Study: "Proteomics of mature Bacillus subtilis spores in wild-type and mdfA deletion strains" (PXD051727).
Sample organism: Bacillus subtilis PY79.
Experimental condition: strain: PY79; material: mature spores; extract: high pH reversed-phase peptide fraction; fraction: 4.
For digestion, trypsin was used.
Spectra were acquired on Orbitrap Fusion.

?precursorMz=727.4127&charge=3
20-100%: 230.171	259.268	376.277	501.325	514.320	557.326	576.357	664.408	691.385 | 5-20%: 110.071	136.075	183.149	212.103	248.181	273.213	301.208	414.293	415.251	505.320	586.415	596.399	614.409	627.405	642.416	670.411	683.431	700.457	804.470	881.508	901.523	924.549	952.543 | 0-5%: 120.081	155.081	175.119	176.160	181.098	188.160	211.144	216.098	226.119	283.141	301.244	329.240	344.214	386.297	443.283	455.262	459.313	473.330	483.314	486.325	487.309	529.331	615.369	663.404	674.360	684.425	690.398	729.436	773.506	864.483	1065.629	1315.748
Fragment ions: 212.103: internal-GPG | 226.119: internal-PGA | 230.171: intact tag | 283.141: internal-GPGA | 301.244: a1 | 329.240: b1 | 376.277: y1 | 443.283: b2 | 487.309: y2-H2O | 505.320: y2 | 529.331: a3 | 557.326: b3 | 576.357: y3 | 642.416: a4 | 670.411: b4 | 690.398: y4 | 864.483: b7-NH3 | 881.508: b7 | 924.549: a8 | 952.543: b8 | 1065.629: b9
Match: [+229.1629]-VNNIGPGAINTPINAEK[+229.1629], probability 0.90
Modified residues: a TMT 6/10/11-plex tag on the N-terminus and a TMT 6/10/11-plex tag on K17 | Chemical formula: C90[13C]8H164N24[15N]2O29 | Theoretical neutral mass: 2179.2367 Da | Precursor error: -9.3 ppm | Matched intensity: 32% | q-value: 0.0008 | Protein match: Glucose 1-dehydrogenase (gdh, P12310) | Position in protein: 183-199 | Taxon: Bacillus subtilis | Measured neutral mass: 2179.216 Da | Residues the ladder does not order: G5-G7, N10-I13